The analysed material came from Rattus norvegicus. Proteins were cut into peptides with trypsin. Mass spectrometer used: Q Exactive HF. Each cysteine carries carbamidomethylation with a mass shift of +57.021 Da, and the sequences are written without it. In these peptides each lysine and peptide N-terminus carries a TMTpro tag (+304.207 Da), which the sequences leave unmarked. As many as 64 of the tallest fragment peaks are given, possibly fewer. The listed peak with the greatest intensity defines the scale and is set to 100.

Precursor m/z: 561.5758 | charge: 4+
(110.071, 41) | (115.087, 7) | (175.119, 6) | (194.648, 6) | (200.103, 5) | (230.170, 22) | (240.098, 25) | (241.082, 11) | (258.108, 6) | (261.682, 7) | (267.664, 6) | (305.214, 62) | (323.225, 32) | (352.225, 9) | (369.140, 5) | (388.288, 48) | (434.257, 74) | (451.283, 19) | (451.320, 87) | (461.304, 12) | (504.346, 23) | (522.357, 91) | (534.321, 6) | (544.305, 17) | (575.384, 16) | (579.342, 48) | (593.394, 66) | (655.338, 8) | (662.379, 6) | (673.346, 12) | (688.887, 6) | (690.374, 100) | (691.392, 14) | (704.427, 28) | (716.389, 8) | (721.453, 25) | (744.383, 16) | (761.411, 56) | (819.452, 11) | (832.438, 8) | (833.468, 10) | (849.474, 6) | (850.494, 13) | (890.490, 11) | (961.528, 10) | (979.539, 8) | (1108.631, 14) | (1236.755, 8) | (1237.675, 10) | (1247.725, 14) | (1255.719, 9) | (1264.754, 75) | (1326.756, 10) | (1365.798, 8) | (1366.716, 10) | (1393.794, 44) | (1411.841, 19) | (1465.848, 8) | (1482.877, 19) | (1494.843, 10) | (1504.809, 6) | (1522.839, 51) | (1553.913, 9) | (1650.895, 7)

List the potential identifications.
EQQAAKEEQAAK, firm

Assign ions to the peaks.
- 451.320: y(1)
- 522.357: y(2)
- 261.682: y(2)++
- 593.394: y(3)
- 721.453: y(4)
- 850.494: y(5)
- 979.539: y(6)
- 1411.841: y(7)
- 1482.877: y(8)
- 1553.913: y(9)
- 434.257: b(1)
- 690.374: b(3)
- 761.411: b(4)
- 1264.754: b(6)
- 1393.794: b(7)
- 1522.839: b(8)
- 1650.895: b(9)
- 504.346: y(2)-H2O
- 575.384: y(3)-H2O
- 704.427: y(4)-NH3
- 833.468: y(5)-NH3
- 961.528: y(6)-H2O
- 1465.848: y(8)-NH3
- 544.305: b(2)-H2O
- 673.346: b(3)-NH3
- 744.383: b(4)-NH3
- 1247.725: b(6)-NH3
- 688.887: b(7)-NH3++
- 534.321: a(2)
- 662.379: a(3)
- 1236.755: a(6)
- 1365.798: a(7)
- 1494.843: a(8)
- 200.103: internal QA
- 240.098: internal EQ-H2O
- 258.108: internal EQ
- 691.392: internal KEE
- 819.452: internal KEEQ
- 305.214: cleaved tag

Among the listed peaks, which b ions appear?
b1, b3, b4, b6, b7, b8 and b9.

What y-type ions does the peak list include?
y1, y2, y3, y4, y5, y6, y7, y8 and y9.